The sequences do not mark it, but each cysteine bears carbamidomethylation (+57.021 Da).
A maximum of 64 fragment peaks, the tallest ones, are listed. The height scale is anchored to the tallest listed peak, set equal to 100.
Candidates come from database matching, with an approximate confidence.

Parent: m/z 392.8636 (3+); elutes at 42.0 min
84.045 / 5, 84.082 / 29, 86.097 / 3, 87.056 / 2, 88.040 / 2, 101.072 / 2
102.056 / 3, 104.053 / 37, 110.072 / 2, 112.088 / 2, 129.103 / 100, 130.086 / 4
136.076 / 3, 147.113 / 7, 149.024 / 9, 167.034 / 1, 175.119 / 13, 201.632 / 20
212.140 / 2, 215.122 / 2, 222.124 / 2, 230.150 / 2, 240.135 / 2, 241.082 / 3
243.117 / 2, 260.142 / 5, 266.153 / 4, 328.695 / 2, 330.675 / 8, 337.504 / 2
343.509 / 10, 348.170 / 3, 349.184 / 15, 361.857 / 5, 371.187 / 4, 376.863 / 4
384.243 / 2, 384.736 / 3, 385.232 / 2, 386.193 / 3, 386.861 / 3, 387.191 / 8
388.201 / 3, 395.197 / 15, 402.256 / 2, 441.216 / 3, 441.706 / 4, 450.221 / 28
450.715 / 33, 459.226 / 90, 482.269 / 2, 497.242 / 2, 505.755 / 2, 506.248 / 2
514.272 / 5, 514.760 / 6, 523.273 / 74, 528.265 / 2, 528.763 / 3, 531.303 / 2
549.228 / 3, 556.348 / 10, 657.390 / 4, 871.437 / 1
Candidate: MKQEEEARR
P(correct): 99%
Modifications: none; Molecular formula: C46H81N17O17S; Monoisotopic mass: 1175.5717 Da; Backbone bonds with an ion: 7 of 8; From protein: RNA polymerase-associated protein CTR9 (CTR9, P89105); Taxon: Saccharomyces cerevisiae; Residues whose order the peaks leave open: A7-R8
Interpreted peaks: 175.119 -> y_1, 402.256 -> y_3, 201.632 -> y_3^2, 531.303 -> y_4, 266.153 -> y_4^2, 330.675 -> y_5^2, 395.197 -> y_6^2, 459.226 -> y_7^2, 523.273 -> y_8^2, 349.184 -> y_8^3, 260.142 -> b_2, 388.201 -> b_3, 385.232 -> y_3-NH3, 514.272 -> y_4-NH3, 386.193 -> y_6-H2O^2, 450.221 -> y_7-H2O^2, 450.715 -> y_7-NH3^2, 514.760 -> y_8-NH3^2, 243.117 -> b_2-NH3, 386.861 -> parent-H2O^3, 387.191 -> parent-NH3^3, 84.045 -> Imm-E-H2O, 84.082 -> Imm-K-NH3, 101.072 -> Imm-Q, 102.056 -> Imm-E, 104.053 -> Imm-M, 112.088 -> Imm-R-NH3

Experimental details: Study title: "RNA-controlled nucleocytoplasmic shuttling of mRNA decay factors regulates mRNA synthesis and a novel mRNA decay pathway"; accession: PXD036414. Material from Saccharomyces cerevisiae was analysed. Recorded for this sample: treatment: anti-FLAG pull-down (bait Xrn1-FLAG); extract: SDS-PAGE in-gel tryptic digest. Digested with trypsin. Instrument and fragmentation method: Q Exactive, HCD.